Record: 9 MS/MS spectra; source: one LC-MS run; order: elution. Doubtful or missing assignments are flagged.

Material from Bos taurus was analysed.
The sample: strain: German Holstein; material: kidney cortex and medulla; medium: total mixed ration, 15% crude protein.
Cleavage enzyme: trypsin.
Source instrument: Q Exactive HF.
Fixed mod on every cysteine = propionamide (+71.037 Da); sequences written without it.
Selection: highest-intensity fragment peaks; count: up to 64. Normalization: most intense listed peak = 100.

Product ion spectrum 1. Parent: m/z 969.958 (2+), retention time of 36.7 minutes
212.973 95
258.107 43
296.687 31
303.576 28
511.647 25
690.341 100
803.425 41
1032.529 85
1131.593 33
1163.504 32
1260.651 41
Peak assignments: 690.341 -> y6, 803.425 -> y7, 1032.529 -> y9, 1131.593 -> y10, 1260.651 -> y11, 258.107 -> QE internal
Suggested sequence: SCTTSQEVTQISQEAQK - 0.90
Molecular formula: C77H131N23O33S
Intensity explained: 62%
Stretches of unproven order: S1-Q6, T9-Q10, S12-K17

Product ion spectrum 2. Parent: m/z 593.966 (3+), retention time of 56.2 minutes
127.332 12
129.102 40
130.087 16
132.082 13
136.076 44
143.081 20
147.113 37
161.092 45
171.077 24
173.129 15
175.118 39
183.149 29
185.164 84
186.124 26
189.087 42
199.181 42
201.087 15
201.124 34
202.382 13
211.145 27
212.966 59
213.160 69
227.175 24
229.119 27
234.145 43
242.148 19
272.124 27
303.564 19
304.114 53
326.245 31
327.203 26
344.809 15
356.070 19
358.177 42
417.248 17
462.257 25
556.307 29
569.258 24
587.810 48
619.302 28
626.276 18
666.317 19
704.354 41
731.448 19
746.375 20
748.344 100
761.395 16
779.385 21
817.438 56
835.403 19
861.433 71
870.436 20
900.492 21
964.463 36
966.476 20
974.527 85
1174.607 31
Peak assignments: 147.113 -> y1, 234.145 -> y2, 462.257 -> y4, 704.354 -> y6, 817.438 -> y7, 964.463 -> y8, 1174.607 -> y10, 587.810 -> y10²⁺, 189.087 -> b2, 129.102 -> y1-H2O, 130.087 -> y1-NH3, 171.077 -> b2-H2O, 272.124 -> b3-H2O, 161.092 -> a2, 304.114 -> TSD internal, 358.177 -> PLM(ox) internal
Suggested sequence: STTSDIPLM(ox)LNQVESK picked at isotope +1 - 0.98
Molecular formula: C74H127N19O29S
Intensity explained: 32%
Organism: Bos taurus
Stretches of unproven order: S1-T2, T3-I6, P7-L8, N11-Q12, V13-E14

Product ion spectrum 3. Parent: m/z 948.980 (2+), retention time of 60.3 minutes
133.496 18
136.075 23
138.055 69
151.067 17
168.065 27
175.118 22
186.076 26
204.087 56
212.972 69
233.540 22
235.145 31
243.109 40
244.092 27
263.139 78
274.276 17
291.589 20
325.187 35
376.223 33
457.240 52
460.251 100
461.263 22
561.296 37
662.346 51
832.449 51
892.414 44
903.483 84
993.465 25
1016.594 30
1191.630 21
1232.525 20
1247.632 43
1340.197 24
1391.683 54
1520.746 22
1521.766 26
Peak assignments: 175.118 -> y1, 460.251 -> y4, 561.296 -> y5, 662.346 -> y6, 832.449 -> y8, 903.483 -> y9, 1247.632 -> y12, 1391.683 -> y14, 1520.746 -> y15, 263.139 -> b2, 376.223 -> b3, 993.465 -> b9, 235.145 -> a2, 136.075 -> immonium Y
Suggested sequence: VYLEGSGCIAGLTTPSTR picked at isotope +1 - 0.99
Molecular formula: C81H134N22O28S
Intensity explained: 49%
Organism: Bos taurus
Stretches of unproven order: V1-Y2, G5-S6, G7-I9, G11-L12, P15-T17

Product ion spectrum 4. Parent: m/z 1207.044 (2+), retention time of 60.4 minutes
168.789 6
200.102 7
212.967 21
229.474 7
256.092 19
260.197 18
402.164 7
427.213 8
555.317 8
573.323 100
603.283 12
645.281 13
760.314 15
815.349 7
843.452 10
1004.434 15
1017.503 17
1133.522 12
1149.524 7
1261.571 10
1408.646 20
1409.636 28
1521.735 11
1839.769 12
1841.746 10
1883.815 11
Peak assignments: 260.197 -> y2, 573.323 -> y5, 843.452 -> y8, 1017.503 -> y9, 1261.571 -> y11, 1408.646 -> y12, 1521.735 -> y13, 402.164 -> b4, 645.281 -> b6, 760.314 -> b7, 1004.434 -> b9, 1839.769 -> b16, 555.317 -> y5-H2O, 256.092 -> b3-H2O, 200.102 -> AQ internal
Suggested sequence: DSAQKDDMIFEDCGNVPSELK picked at isotope +1 - 0.99
Molecular formula: C100H158N26O39S2
Intensity explained: 68%
Organism: Bos taurus
Stretches of unproven order: D1-Q4, K5-D6, E11-D12, G14-V16, P17-E19, L20-K21

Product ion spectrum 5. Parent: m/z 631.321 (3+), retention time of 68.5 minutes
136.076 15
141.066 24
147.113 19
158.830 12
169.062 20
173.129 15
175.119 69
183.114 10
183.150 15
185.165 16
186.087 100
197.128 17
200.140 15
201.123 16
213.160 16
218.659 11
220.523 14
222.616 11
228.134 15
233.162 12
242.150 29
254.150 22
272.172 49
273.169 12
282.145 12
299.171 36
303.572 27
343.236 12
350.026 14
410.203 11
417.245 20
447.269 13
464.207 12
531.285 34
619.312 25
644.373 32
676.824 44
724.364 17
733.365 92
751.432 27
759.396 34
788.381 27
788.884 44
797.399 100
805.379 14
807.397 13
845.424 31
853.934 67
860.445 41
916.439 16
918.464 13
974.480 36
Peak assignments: 175.119 -> y1, 417.245 -> y3, 531.285 -> y4, 644.373 -> y5, 759.396 -> y6, 860.445 -> y7, 974.480 -> y8, 676.824 -> y11²⁺, 733.365 -> y12²⁺, 797.399 -> y13²⁺, 853.934 -> y14²⁺, 186.087 -> b2, 299.171 -> b3, 805.379 -> b7, 918.464 -> b8, 724.364 -> y12-H2O²⁺, 788.381 -> y13-H2O²⁺, 788.884 -> y13-NH3²⁺, 845.424 -> y14-NH3²⁺, 169.062 -> b2-NH3, 282.145 -> b3-NH3, 410.203 -> b4-NH3, 200.140 -> NL-CO internal, 228.134 -> NL internal, 242.150 -> LQ internal
Suggested sequence: ANLQIDQLNTDLNLER and a sodium ion in place of a proton (+21.982 Da), position not fixed by the fragments - 0.90

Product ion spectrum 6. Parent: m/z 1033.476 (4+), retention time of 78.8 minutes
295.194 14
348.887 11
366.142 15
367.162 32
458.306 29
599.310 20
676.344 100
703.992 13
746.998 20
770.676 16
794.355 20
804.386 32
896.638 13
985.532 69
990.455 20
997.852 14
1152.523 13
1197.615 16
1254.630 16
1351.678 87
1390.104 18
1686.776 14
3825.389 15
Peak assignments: 458.306 -> y4, 985.532 -> y9, 1197.615 -> y11, 1254.630 -> y12, 1351.678 -> y13, 676.344 -> y13²⁺, 599.310 -> b5, 990.455 -> b8, 804.386 -> b13²⁺, 1390.104 -> b25²⁺, 367.162 -> PGPD internal
Suggested sequence: RVDIDEFDENKFVDEQEEAAAAAGEPGPDPSEVDGLLR picked at isotope +1 - 0.35 or RVDIDEFDENKFVDEQ(deam)EEAAAAAGEPGPDPSEVDGLLR - 0.15 or RVDIDEFDEN(deam)KFVDEQEEAAAAAGEPGPDPSEVDGLLR - 0.05

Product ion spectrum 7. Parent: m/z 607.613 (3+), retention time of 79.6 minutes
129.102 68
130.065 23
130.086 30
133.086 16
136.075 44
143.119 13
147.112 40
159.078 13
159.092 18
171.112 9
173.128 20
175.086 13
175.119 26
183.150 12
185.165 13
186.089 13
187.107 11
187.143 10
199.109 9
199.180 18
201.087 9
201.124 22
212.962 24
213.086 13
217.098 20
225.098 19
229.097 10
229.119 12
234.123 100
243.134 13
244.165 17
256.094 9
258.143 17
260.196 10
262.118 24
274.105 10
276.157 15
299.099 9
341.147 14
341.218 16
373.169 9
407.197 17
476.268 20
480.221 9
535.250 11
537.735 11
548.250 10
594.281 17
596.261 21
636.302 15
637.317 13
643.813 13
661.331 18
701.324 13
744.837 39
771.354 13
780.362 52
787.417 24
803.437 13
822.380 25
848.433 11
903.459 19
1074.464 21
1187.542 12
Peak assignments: 147.112 -> y1, 276.157 -> y2, 407.197 -> y3, 535.250 -> y4, 636.302 -> y5, 822.380 -> y6, 480.221 -> y7²⁺, 1074.464 -> y8, 537.735 -> y8²⁺, 1187.542 -> y9, 594.281 -> y9²⁺, 643.813 -> y10²⁺, 701.324 -> y11²⁺, 744.837 -> y12²⁺, 780.362 -> y13²⁺, 262.118 -> b2, 129.102 -> y1-H2O, 130.086 -> y1-NH3, 258.143 -> y2-H2O, 771.354 -> y13-H2O²⁺, 234.123 -> a2, 159.078 -> AS internal, 201.124 -> LD-CO internal, 229.119 -> LD internal, 256.094 -> ASD-H2O internal, 274.105 -> ASD internal, 373.169 -> ASDV internal, 159.092 -> immonium W
Suggested sequence: NFASDVLDHWTQMEK - 0.99
Molecular formula: C80H117N21O26S
Intensity explained: 53%
Organism: Bos taurus
Stretches of unproven order: N1-F2

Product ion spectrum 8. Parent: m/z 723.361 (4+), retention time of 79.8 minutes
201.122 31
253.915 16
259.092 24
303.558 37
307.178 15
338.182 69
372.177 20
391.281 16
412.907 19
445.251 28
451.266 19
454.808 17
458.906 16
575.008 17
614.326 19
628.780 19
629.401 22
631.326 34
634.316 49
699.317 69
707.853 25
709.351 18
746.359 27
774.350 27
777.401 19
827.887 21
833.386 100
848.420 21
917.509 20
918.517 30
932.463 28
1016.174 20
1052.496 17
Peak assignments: 445.251 -> y4, 631.326 -> y5, 746.359 -> y6, 833.386 -> y7, 932.463 -> y8, 707.853 -> b12²⁺
Suggested sequence: KLVTDQNISDNWVIDSGAVSDWNVGR picked at isotope +2 - 0.60

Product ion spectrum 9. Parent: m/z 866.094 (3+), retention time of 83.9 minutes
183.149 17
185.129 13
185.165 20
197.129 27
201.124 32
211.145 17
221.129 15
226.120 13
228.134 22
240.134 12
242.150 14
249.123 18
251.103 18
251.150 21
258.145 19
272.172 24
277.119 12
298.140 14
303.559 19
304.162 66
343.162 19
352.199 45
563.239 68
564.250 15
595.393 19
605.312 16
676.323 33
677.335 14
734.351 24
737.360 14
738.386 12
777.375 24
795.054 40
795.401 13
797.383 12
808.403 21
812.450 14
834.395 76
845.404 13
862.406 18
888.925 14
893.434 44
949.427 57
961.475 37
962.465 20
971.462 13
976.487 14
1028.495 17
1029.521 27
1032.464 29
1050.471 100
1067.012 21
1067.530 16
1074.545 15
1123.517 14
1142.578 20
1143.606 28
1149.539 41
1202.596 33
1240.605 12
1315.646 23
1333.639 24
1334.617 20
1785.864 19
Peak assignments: 304.162 -> y2, 563.239 -> y5, 676.323 -> y6, 777.375 -> y7, 834.395 -> y8, 949.427 -> y9, 1050.471 -> y10, 1149.539 -> y11, 605.312 -> b5, 734.351 -> b6, 862.406 -> b7, 961.475 -> b8, 1074.545 -> b9, 1333.639 -> b12, 1032.464 -> y10-H2O, 1315.646 -> b12-H2O, 201.124 -> VT internal, 228.134 -> QV internal, 240.134 -> SGL-H2O internal, 258.145 -> SGL internal, 564.250 -> CFLE internal
Suggested sequence: LGCFLEQVLDSGLVTDGTLGSDER picked at isotope +1 - 0.99
Molecular formula: C110H179N29O41S
Intensity explained: 48%
Organism: Bos taurus
Stretches of unproven order: L1-L5, D10-G12, G20-D22, E23-R24